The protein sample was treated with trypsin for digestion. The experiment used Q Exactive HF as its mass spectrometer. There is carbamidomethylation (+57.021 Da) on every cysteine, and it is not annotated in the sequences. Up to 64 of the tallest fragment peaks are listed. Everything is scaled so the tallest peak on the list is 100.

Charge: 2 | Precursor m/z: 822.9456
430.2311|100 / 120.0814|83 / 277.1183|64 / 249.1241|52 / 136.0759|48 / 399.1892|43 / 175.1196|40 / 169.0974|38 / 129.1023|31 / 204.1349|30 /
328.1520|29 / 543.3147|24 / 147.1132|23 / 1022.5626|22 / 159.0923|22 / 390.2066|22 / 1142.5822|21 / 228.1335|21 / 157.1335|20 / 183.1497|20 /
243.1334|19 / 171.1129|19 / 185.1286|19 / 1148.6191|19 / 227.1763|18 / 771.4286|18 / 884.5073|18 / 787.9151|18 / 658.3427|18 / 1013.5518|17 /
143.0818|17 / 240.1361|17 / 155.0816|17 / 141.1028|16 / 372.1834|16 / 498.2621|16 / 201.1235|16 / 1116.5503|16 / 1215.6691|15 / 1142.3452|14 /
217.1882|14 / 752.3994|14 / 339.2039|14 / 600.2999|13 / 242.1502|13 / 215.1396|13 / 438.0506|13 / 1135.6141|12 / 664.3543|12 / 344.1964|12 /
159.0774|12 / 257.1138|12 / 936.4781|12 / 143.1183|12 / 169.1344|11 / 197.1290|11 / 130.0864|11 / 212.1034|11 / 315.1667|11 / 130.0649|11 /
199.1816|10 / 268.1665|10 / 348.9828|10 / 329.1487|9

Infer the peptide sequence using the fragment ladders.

Neutral precursor mass: 1643.877 Da, from m/z 822.9456 at charge 2+.

y series (read from the C-terminus; start 19.018, water plus a proton):
y1 147.1132: +128.0954 = K
y2 204.1349: +57.0217 = G
y4 430.2311: +226.0962 = tentatively E + P, order unknown
y5 543.3147: +113.0836 = L/I
y6 658.3427: +115.0280 = D
y7 771.4286: +113.0859 = L/I
y8 884.5073: +113.0787 = L/I
y9 1013.5518: +129.0445 = E
y10 1142.5822: +129.0304 = E
Interval from the last y ion to the full peptide (MH+): 502.30 = a stretch that the mass alone does not identify

b series (read from the N-terminus; start 1.007, a proton):
b2 277.1183: +276.1110 = tentatively E + F, order unknown
b3 390.2066: +113.0883 = L/I
b 1215.6691: +825.4625 = a stretch that the mass alone does not identify

Between the cleavages of b 390.2066 and y 1142.5822, by the precursor mass: 113.10 = L/I

The steps fix (276.1110 Da)LLEELLDL(226.0962 Da)GK, where a mass stands for residues that they leave open. Leu and Ile weigh the same, so both are written L.

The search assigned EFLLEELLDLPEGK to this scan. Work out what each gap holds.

276.1110 Da is EF, whose residues add up to 276.111.
226.0962 Da is PE, whose residues add up to 226.095.
The whole peptide comes to 1643.866 Da, against 1643.877 measured.

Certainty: 0.98
Fragment matches:
imm(F)	120.0814
y1-H2O	129.1023
y1-NH3	130.0864
y1	147.1132
y2	204.1349
a2	249.1241
b2	277.1183
y3-H2O	315.1667
b3	390.2066
y4	430.2311
y5	543.3147
y6	658.3427
y7	771.4286
y8	884.5073
y9	1013.5518
y10	1142.5822
b10	1215.6691